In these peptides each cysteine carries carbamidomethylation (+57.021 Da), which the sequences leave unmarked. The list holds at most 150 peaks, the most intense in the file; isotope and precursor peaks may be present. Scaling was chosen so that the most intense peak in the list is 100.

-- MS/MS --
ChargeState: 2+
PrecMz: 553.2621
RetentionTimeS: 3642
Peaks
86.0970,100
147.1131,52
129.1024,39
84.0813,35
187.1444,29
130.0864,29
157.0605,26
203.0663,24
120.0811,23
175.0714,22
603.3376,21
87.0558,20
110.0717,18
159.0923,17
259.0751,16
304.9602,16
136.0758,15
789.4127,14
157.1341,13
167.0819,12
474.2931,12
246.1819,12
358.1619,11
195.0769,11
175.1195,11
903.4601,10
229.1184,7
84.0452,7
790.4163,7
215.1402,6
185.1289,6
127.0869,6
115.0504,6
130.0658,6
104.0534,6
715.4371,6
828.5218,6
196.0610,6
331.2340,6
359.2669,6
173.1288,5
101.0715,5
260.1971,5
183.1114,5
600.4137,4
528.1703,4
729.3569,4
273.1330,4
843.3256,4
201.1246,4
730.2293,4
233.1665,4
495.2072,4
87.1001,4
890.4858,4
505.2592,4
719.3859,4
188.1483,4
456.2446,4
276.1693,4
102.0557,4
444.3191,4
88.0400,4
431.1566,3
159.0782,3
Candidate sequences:
* SDNWEDLVK	0.99
Formula: C48H72N12O18
Calculated monoisotopic mass: 1104.5088 Da
Error: +0.8 ppm
Matched intensity: 59%
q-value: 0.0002
Protein: Clathrin heavy chain (DPMN_010657, A0A9D4N2J7)
Position in protein: 449-457
What each peak is: 147.11 y1 | 246.18 y2 | 359.27 y3 | 474.29 y4 | 603.34 y5 | 789.41 y6 | 903.46 y7 | 203.07 b2 | 129.10 y1-H2O | 130.09 y1-NH3 | 730.23 b6-NH3 | 843.33 b7-NH3 | 175.07 a2 | 201.12 internal-DL-CO | 229.12 internal-DL | 358.16 internal-EDL | 431.16 internal-WED | 84.05 imm E-H2O | 84.08 imm K-NH3 | 86.10 imm L/I | 87.06 imm N | 88.04 imm D | 102.06 imm E | 159.09 imm W | 87.10 imm L/I iso1 | 790.42 y6 iso1

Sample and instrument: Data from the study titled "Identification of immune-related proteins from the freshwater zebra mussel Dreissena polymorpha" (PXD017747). organism=Dreissena polymorpha. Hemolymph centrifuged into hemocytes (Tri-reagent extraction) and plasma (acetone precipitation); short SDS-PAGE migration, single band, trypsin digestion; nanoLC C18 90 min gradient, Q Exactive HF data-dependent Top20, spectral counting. The proteins underwent trypsin digestion. Which instrument? Q Exactive HF.